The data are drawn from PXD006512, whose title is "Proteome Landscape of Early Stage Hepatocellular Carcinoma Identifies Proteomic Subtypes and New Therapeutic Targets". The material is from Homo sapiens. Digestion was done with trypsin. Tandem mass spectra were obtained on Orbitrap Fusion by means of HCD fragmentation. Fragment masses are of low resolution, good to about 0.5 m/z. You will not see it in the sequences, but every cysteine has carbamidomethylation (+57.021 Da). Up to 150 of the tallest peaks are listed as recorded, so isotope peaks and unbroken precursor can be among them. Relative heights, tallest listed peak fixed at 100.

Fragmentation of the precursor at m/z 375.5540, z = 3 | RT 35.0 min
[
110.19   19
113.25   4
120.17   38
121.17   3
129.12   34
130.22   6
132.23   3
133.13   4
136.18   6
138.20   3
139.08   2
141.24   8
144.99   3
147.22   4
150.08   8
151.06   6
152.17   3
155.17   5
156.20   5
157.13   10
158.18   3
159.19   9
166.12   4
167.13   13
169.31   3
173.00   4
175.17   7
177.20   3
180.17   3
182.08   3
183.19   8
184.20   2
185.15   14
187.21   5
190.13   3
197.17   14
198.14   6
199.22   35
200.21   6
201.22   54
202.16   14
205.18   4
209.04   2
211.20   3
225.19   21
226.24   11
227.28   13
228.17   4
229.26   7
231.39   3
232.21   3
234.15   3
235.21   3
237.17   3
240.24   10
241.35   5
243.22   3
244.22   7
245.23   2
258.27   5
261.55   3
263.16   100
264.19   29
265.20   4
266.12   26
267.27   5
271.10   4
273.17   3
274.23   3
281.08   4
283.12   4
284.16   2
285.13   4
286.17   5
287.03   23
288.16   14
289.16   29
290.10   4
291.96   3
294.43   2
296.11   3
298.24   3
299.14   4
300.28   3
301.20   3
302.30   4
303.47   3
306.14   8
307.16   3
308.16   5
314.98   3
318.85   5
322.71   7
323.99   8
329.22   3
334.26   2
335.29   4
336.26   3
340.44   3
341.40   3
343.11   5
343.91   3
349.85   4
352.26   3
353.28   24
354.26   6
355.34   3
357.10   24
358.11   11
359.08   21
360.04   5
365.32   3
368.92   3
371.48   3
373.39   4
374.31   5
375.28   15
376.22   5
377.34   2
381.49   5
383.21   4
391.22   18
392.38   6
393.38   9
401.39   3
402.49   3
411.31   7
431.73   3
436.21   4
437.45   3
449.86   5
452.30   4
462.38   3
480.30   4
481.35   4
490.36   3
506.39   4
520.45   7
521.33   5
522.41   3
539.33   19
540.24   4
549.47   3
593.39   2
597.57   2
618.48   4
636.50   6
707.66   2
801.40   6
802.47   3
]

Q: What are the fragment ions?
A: y(1) +F at 166.12 | y(2) +P at 263.16 | y(3) +K at 391.22 | y(7) at 801.40 | b(2) +IL at 227.28 | b(4) +PS at 411.31 | a(2) at 199.22 | immonium H at 110.19 | immonium F at 120.17 | y(3) isotope at 392.38 | y(7) isotope at 802.47

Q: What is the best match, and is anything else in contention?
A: ILPSVSHKPF (confidence 0.99)

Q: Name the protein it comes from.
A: Homogentisate 1,2-dioxygenase (HGD, Q93099), residues 64 to 73.

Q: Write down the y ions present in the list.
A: y1, y2, y3 and y7.

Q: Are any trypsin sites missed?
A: It has none.